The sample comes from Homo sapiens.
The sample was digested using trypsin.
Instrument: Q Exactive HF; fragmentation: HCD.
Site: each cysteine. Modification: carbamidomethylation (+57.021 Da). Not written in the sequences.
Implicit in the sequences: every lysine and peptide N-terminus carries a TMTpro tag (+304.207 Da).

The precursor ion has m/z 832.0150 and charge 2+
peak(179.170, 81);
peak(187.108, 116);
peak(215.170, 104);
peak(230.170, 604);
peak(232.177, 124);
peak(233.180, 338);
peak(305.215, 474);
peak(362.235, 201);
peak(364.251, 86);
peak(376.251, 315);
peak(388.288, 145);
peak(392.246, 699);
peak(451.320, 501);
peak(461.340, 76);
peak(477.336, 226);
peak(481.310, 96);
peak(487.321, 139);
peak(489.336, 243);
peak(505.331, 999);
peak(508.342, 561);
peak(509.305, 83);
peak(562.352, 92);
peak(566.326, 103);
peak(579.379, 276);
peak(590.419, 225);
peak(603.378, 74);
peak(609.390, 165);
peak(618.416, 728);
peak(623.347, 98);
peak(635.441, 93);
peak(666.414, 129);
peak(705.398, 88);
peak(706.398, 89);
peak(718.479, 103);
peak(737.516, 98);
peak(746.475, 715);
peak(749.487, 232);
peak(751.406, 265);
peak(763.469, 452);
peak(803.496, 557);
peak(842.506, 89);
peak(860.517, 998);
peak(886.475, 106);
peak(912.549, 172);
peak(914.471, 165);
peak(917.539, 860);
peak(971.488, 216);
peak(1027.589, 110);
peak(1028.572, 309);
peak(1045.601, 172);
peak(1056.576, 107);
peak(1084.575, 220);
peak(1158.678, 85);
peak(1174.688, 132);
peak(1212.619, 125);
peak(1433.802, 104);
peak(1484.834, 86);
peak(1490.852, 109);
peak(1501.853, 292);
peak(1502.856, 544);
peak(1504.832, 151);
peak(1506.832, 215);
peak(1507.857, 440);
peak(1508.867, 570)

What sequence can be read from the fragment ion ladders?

Converting the precursor at m/z 832.0150 (2+) to neutral mass gives 1662.015 Da.

Reading the y ions from the C-terminus, with water plus a proton (19.018) as the start:
y1 451.320: +432.302 = K(+304.21)
y2 508.342: +57.022 = G
y3 609.390: +101.048 = T
y4 666.414: +57.024 = G
y5 763.469: +97.055 = P
y6 860.517: +97.048 = P
y7 917.539: +57.022 = G
y8 1045.601: +128.062 = Q
y9 1158.678: +113.077 = L/I
Subtract the last y ion from the whole peptide (MH+): 504.34 = a gap of unknown composition

Take a proton (1.007) as the start and read the b series from the N-terminus:
b1 392.246: +391.239 = S with the terminal +304.21
b2 505.331: +113.085 = L/I
b3 618.416: +113.085 = L/I
b4 746.475: +128.059 = Q
b5 803.496: +57.021 = G

This spectrum was matched to SLIQGPPGTGK, which has a computed mass of 1661.996 Da. These steps cannot tell L from I.

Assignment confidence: 0.90
Assigned peaks: {"y1": 451.320, "y2": 508.342, "y3": 609.390, "y4": 666.414, "y5": 763.469, "y6": 860.517, "y7": 917.539, "y8": 1045.601, "y9": 1158.678, "b1": 392.246, "b2": 505.331, "b3": 618.416, "b4": 746.475, "b5": 803.496, "y6-H2O": 842.506, "y8-H2O": 1027.589, "y8-NH3": 1028.572, "b2-H2O": 487.321, "a1": 364.251, "a2": 477.336, "a3": 590.419, "a4": 718.479, "whole tag": 305.215}